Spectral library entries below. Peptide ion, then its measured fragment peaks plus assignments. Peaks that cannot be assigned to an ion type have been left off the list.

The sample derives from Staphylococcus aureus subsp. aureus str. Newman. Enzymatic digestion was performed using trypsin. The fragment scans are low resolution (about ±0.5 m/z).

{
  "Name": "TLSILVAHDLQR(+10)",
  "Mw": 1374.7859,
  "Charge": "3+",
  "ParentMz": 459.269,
  "peaks": [[187.1, 10, "a2"], [215.2, 7, "b2"], [424.8, 5, "y7 2+"], [481.3, 7, "y8 2+"], [537.8, 5, "y9 2+"], [572.3, 9, "y10-H2O 2+"], [581.3, 100, "y10 2+"], [637.9, 2, "y11 2+"]]
}
Reliability: 99%